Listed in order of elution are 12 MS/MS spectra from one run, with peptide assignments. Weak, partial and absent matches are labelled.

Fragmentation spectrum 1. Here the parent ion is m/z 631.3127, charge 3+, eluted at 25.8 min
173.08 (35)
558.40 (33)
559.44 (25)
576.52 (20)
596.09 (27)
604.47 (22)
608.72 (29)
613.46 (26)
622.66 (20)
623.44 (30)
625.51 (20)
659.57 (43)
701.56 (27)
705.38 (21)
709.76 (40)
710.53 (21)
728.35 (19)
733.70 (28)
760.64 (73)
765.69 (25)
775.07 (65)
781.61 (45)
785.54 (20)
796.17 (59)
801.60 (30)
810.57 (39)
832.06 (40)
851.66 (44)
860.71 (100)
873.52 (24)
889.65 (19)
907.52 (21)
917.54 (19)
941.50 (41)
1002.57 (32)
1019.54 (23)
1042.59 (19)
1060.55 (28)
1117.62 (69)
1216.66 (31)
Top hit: TAEATTTVDED(cam)GIRVEK
Estimated probability: 40%
Next best: TAEATTTVDE(cam)DGIRVEK (confidence 20%); TAEATTTVDEDGIRVE(cam)K (confidence 5%)
Positional isomers that this scan does not fully resolve.
Precursor neutral mass: 1890.916 Da
Peak assignments (top candidate):
y6	701.56
y7	873.52
y8	1002.57
y9	1117.62
y10	1216.66
y10++	608.72
y11++	659.57
y12++	709.76
y13++	760.64
y14++	796.17
y15++	860.71
b2	173.08
b10	1019.54
prec-H2O+++	625.51

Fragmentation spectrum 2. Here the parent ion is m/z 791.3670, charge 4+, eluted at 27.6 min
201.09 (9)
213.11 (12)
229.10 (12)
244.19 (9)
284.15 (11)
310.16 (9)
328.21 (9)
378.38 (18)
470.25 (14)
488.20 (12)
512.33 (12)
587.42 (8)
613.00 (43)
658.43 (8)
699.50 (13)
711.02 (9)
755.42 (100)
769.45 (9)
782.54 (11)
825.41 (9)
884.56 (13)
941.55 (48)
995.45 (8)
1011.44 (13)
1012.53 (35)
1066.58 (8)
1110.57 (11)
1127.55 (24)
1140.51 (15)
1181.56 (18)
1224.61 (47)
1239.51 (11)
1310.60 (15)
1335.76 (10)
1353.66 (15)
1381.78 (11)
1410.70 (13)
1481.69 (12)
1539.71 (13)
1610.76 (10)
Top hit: EVVAGTAAVTSHTEGPDADEPDAGEPAVDEPK selected as M+1
Estimated probability: 99%
Precursor neutral mass: 3161.439 Da (M+1 peak)
Peak assignments:
y2	244.19
y4	488.20
y5	587.42
y6	658.43
y7	755.42
y7++	378.38
y8	884.56
y9	941.55
y10	1012.53
y11	1127.55
y15	1539.71
b2	229.10
b3	328.21
b8	699.50
b15	1410.70
y4-H2O	470.25
y10-NH3	995.45
y11-NH3	1110.57
b3-H2O	310.16
b22-H2O++	1066.58
a2	201.09
b13++ or y12++	613.00
y12 or b13	1224.61
b14-H2O or y13-H2O	1335.76
y13 or b14	1353.66

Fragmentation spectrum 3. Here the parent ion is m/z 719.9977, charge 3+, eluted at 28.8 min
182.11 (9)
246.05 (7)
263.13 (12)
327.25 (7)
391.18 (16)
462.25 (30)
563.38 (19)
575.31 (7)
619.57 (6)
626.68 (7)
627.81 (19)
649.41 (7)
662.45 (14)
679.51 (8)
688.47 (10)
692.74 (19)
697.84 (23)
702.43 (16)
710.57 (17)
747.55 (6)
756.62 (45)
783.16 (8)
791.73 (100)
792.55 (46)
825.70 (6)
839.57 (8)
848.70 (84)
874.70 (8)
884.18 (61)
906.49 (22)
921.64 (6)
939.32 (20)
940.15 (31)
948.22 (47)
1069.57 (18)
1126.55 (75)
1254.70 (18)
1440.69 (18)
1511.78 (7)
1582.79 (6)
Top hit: DM(ox)QAIAAGEKGYDEVTEASR selected as M+1
Estimated probability: 99%
Precursor neutral mass: 2156.971 Da (M+1 peak)
Peak assignments:
y5	563.38
y6	662.45
y8	906.49
y9	1069.57
y10	1126.55
y11	1254.70
y11++	627.81
y12++	692.74
y13	1440.69
y14	1511.78
y14++	756.62
y15	1582.79
y15++	791.73
y17++	884.18
y18++	948.22
b2	263.13
b3	391.18
b5	575.31
y14-H2O++	747.55
y15-H2O++	783.16
b4 or y4	462.25
y16++ or b16++	848.70

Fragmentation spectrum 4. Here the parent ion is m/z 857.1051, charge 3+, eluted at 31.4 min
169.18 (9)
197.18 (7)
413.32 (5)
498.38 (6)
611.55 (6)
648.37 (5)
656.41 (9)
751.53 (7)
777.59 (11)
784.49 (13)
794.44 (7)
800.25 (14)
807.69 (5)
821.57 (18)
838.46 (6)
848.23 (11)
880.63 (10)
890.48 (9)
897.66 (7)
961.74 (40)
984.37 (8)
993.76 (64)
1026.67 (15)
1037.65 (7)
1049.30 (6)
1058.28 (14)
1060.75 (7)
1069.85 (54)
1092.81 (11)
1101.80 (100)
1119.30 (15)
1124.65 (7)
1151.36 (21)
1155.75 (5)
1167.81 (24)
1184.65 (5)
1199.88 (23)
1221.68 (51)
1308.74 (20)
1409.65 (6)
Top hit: VAPVSEPEAREM(ox)TEEIQSAPLLR selected as M+1
Estimated probability: 98%
Precursor neutral mass: 2568.293 Da (M+1 peak)
Peak assignments:
y4	498.38
y6	656.41
y7	784.49
y8	897.66
y9	1026.67
y10	1155.75
y17++	993.76
y18++	1058.28
y19++	1101.80
y20++	1151.36
y21++	1199.88
y21+++	800.25
y18-H2O++	1049.30
y19-H2O++	1092.81
y15++ or b9	880.63

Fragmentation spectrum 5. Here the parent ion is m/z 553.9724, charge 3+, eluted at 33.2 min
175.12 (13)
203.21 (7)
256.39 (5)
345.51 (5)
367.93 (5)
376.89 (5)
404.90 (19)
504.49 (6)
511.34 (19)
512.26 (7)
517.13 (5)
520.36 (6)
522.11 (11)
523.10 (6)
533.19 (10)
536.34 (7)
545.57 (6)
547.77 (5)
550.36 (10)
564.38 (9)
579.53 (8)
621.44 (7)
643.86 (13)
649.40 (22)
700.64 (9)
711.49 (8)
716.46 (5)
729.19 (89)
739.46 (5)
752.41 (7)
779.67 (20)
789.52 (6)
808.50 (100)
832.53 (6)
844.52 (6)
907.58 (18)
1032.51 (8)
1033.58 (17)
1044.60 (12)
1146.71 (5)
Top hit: TTGLELHVPFGGFKR selected as M+1
Estimated probability: 99%
Precursor neutral mass: 1658.895 Da (M+1 peak)
Peak assignments:
y5	564.38
y6	711.49
y7	808.50
y7++	404.90
y8	907.58
y9	1044.60
y10++	579.53
y11++	643.86
y12++	700.64
y13++	729.19
y14++	779.67
b2	203.21
b7	752.41
b7++	376.89
b7-H2O++	367.93
y1 or a2	175.12

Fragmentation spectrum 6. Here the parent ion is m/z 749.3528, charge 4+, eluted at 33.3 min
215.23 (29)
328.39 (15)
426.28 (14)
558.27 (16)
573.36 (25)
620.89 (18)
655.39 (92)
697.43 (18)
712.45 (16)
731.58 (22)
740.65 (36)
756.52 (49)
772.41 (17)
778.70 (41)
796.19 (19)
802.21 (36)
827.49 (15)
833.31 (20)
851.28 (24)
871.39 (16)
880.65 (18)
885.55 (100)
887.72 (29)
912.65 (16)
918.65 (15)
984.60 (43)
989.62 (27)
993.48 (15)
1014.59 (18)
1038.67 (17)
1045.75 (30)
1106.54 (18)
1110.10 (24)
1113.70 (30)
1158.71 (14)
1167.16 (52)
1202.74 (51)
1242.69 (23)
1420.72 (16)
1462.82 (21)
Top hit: ELSNFANELNREN(deam)GYEEVETPHVFR
Estimated probability: 80%
Next best: ELSNFANELN(deam)RENGYEEVETPHVFR (confidence 15%)
Positional isomers that this scan does not fully resolve.
Precursor neutral mass: 2993.382 Da
Peak assignments (top candidate):
y4	558.27
y5	655.39
y5++	328.39
y6	756.52
y7	885.55
y8	984.60
y9	1113.70
y10	1242.69
y12	1462.82
y17++	1045.75
y17+++	697.43
y18++	1110.10
y18+++	740.65
y19++	1167.16
y19+++	778.70
y20++	1202.74
y20+++	802.21
y21+++	851.28
b4-H2O	426.28
b5-H2O	573.36
a2	215.23

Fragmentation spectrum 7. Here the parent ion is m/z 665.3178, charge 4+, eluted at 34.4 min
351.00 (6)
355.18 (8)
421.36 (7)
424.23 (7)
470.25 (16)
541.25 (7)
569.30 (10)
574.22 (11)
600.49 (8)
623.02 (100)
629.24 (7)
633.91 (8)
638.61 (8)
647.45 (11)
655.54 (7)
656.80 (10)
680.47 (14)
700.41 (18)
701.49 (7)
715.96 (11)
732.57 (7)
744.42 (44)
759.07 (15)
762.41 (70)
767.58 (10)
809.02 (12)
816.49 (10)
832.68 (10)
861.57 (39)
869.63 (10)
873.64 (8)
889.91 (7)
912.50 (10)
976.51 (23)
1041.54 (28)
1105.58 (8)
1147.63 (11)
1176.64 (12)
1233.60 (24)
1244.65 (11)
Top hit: RFPDLDPAEWADPPADTETERTK selected as M+1
Estimated probability: 99%
Precursor neutral mass: 2657.242 Da (M+1 peak)
Peak assignments:
y10	1147.63
y10++	574.22
y11	1244.65
y11++	623.02
y12++	680.47
y13++	715.96
y14++	809.02
y15++	873.64
b5	629.24
b6	744.42
b7++	421.36
b8	912.50
b9	1041.54

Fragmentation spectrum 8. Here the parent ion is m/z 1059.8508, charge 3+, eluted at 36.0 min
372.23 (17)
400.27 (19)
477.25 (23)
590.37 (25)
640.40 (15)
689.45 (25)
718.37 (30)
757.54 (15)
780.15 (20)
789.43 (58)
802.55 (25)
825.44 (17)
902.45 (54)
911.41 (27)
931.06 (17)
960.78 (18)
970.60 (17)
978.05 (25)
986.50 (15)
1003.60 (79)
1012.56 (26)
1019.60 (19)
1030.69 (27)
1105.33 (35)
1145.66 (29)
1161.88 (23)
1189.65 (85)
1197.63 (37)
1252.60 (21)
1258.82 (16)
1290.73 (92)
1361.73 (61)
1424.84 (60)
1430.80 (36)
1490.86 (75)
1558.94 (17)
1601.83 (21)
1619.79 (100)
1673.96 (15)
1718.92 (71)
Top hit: no confident match
Precursor neutral mass: 3176.531 Da

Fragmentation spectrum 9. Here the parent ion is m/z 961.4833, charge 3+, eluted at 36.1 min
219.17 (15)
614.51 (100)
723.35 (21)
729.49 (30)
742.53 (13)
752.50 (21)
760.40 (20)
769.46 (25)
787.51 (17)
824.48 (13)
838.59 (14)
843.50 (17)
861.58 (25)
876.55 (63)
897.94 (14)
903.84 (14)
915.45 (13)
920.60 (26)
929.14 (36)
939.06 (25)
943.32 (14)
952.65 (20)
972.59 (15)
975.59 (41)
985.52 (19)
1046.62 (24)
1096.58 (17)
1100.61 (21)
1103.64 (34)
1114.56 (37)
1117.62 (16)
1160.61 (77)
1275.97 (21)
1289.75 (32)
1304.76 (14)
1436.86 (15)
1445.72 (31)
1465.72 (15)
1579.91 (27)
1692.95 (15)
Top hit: FALPTKGQQESEEFEGGAVFDPITGVK selected as M+1
Estimated probability: 99%
Precursor neutral mass: 2881.428 Da (M+1 peak)
Peak assignments:
y6	614.51
y7	729.49
y8	876.55
y9	975.59
y10	1046.62
y11	1103.64
y12	1160.61
y13	1289.75
y14	1436.86
y24++	1275.97
b2	219.17
b8	843.50
b10	1100.61
b13	1445.72
b13++	723.35
b15++	861.58

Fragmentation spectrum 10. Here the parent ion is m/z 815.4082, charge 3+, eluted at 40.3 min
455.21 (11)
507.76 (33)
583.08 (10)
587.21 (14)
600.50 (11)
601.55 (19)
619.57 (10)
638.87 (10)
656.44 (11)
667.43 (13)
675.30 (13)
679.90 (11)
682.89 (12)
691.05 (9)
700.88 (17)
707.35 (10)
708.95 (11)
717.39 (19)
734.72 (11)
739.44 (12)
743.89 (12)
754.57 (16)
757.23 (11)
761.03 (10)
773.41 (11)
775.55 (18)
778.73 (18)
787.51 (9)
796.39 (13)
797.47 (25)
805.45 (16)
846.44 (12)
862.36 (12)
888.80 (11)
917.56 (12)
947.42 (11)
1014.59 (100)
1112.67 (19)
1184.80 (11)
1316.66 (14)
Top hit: NVLQPMGWDAFGLPAENAAISNK selected as M+1
Estimated probability: 90%
Precursor neutral mass: 2443.203 Da (M+1 peak)
Peak assignments:
y7	717.39
y8	846.44
y9	917.56
y10	1014.59
y10++	507.76
y12	1184.80
b4	455.21
b10	1112.67
b12	1316.66

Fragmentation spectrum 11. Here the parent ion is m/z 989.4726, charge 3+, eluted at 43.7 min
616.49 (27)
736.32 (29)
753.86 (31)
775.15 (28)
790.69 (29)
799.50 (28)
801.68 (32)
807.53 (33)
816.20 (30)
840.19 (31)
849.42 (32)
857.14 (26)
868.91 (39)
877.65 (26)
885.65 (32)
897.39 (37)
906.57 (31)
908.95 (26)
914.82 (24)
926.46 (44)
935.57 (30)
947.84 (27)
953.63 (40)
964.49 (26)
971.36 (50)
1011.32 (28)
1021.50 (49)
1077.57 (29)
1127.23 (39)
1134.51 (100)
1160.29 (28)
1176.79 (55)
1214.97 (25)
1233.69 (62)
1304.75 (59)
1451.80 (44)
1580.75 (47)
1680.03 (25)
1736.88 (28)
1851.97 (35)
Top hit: TATENVVTEAVDGVEFAVLDTDGYTH(cam)R
Estimated probability: 30%
Next best: TATENVVTEAVDGVEFAVLD(cam)TDGYTHR (confidence 25%); TATENVVTEAVDGVEFAVLDTD(cam)GYTHR (confidence 15%)
Positional isomers that this scan does not fully resolve.
Precursor neutral mass: 2965.396 Da
Peak assignments (top candidate):
y7	906.57
y8	1021.50
y9	1134.51
y10	1233.69
y11	1304.75
y12	1451.80
y13	1580.75
y13++	790.69
y14	1680.03
y15	1736.88
y15++	868.91
y16	1851.97
y16++	926.46
y18++	1011.32
b8-NH3	799.50
b19-H2O++	964.49

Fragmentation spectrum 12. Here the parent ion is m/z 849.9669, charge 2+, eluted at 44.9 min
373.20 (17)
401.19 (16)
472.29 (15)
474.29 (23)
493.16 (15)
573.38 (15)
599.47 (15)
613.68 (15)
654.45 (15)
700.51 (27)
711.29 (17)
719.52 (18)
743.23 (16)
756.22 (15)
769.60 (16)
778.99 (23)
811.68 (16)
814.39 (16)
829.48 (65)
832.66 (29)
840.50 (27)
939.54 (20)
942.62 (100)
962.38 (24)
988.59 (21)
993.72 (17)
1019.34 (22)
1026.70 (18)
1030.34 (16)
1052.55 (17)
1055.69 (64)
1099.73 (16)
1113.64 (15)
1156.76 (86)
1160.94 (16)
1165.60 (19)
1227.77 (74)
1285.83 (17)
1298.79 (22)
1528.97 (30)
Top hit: VADDAATLLELLE(cam)LR
Estimated probability: 70%
Precursor neutral mass: 1697.919 Da
Peak assignments:
y3	474.29
y5	700.51
y6	829.48
y7	942.62
y8	1055.69
y9	1156.76
y10	1227.77
y11	1298.79
y13	1528.97
b4	401.19
b5	472.29
a4	373.20

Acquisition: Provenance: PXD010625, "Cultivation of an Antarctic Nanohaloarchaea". Sample conditions: run type: fraction series; organism: Candidatus Nanohaloarchaeum antarcticus with Halorubrum lacusprofundi (enrichment co-culture); material: cells (whole cell protein extract); extract: SDS-PAGE gel slice, in-gel trypsin digest; fraction: gel slice 95-175 kDa. For digestion, trypsin was used. Source instrument: Orbitrap Fusion Lumos. Fragment masses are of low resolution, good to about 0.5 m/z.